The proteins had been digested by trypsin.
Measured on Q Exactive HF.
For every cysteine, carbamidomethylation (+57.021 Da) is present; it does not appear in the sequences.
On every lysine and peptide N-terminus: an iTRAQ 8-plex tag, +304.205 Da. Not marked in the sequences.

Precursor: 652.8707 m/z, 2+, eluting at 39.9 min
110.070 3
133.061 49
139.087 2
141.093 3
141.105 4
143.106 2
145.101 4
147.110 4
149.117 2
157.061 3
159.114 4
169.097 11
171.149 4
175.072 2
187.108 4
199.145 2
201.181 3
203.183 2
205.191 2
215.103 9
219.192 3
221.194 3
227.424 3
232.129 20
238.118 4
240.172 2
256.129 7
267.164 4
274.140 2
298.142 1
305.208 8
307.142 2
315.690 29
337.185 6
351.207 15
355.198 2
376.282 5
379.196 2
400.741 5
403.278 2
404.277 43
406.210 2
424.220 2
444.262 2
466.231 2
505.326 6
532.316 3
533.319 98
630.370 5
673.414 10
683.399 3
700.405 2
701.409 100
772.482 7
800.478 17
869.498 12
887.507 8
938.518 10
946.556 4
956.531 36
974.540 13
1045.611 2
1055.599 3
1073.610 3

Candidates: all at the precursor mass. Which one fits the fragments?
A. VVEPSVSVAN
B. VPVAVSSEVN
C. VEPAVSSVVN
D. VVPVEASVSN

Candidate C, VEPAVSSVVN. Matched b and y ions per candidate: 2 for A, 4 for B, 10 for C and 2 for D.

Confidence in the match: very high
Identified fragments:
ion	m/z
y1	133.061
internal SS-18	157.061
internal PA	169.097
internal VV-28	171.149
internal SS	175.072
internal VS	187.108
internal VV	199.145
y2-17	215.103
y2	232.129
internal VSS-18	256.129
internal VSS	274.140
whole tag	305.208
internal PAVS	355.198
a1	376.282
b1	404.277
a2	505.326
b2	533.319
b3	630.370
a4	673.414
b4-18	683.399
b4	701.409
a5	772.482
b5	800.478
b6-18	869.498
b6	887.507
b7-18	956.531
b7	974.540
a8	1045.611
b8-18	1055.599
b8	1073.610